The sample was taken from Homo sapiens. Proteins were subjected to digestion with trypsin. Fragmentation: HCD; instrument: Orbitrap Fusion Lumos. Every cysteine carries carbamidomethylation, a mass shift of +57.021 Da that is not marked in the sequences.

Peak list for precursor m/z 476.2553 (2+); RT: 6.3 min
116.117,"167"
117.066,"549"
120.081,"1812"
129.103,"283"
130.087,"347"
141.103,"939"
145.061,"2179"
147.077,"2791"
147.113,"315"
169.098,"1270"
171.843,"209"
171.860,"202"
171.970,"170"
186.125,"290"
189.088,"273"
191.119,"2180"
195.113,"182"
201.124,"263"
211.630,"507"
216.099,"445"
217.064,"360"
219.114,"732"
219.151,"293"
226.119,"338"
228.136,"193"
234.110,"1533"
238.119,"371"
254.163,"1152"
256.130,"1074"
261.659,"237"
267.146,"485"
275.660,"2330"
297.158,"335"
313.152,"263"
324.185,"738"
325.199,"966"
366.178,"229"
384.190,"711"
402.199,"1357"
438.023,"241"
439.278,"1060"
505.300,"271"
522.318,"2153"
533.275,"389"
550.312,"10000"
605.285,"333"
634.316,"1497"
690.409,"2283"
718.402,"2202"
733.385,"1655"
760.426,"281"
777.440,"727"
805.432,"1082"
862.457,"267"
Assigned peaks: b5 at 550.312, y2 at 147.077, b5++ at 275.660, a7 at 690.409, b7 at 718.402, SG internal at 145.061, a5 at 522.318, y3 at 234.110, y5 at 402.199, PA internal at 169.098, b2 at 254.163, b8 at 805.432, PAS internal at 256.130, b3 at 325.199, PA-CO internal at 141.103, b6++ at 324.185, a8 at 777.440, y5-H2O at 384.190, SG-CO internal at 117.066, b5-NH3++ at 267.146, y3-H2O at 216.099, PAS-H2O internal at 238.119, PQ internal at 226.119, APQ internal at 297.158, b9 at 862.457, PASG internal at 313.152
Call: RPAPQPASGA, confident, 99%
PTMs: none | Molecular formula: C40H66N14O13 | Matched intensity: 72% | Bonds covered: 7 of 9 | Source protein: Triacylglycerol hydrolase DDHD2 (DDHD2, O94830) | Protein positions: 452-461 | Precursor neutral mass: 950.496 Da | Residues whose order the peaks leave open: R1-P2, P4-Q5